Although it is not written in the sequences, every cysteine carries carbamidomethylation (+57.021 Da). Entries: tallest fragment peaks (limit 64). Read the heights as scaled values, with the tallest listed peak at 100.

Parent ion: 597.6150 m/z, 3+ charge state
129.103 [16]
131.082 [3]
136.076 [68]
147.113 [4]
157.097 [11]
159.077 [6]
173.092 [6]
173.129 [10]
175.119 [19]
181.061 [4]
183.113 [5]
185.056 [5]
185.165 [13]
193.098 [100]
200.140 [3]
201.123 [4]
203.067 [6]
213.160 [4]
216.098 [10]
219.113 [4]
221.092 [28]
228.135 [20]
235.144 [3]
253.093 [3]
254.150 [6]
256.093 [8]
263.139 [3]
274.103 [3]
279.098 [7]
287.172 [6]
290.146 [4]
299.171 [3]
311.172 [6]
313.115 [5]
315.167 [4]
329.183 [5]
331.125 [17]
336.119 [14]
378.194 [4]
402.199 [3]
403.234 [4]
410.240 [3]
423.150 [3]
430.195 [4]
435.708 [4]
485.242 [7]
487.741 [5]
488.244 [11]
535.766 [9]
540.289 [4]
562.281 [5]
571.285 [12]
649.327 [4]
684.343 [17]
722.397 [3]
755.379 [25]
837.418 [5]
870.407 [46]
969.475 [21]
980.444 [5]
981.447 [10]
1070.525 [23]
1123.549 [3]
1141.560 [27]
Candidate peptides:
#1 GYDSAGVATVDASGHLDR	0.99
Formula: C74H115N23O29; Calculated monoisotopic mass: 1789.8231 Da; Precursor error: +0.0 ppm; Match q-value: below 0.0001; From protein: Glutamine--fructose-6-phosphate aminotransferase [isomerizing] (glmS, A1AZN7); Organism: Paracoccus denitrificans; Order not fixed by the main ion series: G1-Y2, G6-V7, S13-G14
Peak assignments: {"a2+": 193.098, "imm. Y": 136.076, "y8+": 870.407, "b2+": 221.092, "y11+": 1141.560, "y7+": 755.379, "y10+": 1070.525, "y9+": 969.475, "internal-AGV": 228.135, "y1+": 175.119, "y6+": 684.343, "internal-DSAG": 331.125, "internal-GV-CO": 129.103, "b3+": 336.119, "y11++": 571.285, "internal-GV": 157.097, "internal-SAG": 216.098, "internal-TV-CO": 173.129, "y10++": 535.766, "internal-DSA-H2O": 256.093, "y9++": 485.242, "internal-YD": 279.098, "internal-DS": 203.067, "internal-SA": 159.077, "internal-AT": 173.092, "internal-GVAT": 329.183, "y11-H2O++": 562.281, "internal-TV-H2O": 183.113, "internal-DS-H2O": 185.056, "y3+": 403.234, "y4+": 540.289, "y13++": 649.327, "y2+": 290.146, "internal-TV": 201.123, "internal-SAGV": 315.167, "y7++": 378.194, "y8++": 435.708, "y11-H2O+": 1123.549, "internal-DSA": 274.103, "internal-SA-CO": 131.082, "b4+": 423.150, "internal-AGVA": 299.171}

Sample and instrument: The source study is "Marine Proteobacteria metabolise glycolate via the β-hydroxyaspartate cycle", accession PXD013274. The sample was prepared from Paracoccus denitrificans PD1222. The sample: strain: PD1222; material: cells; time: mid-exponential phase; extract: SDS lysate, tryptic peptides (SP3). enzyme=trypsin. Instrument: Q Exactive.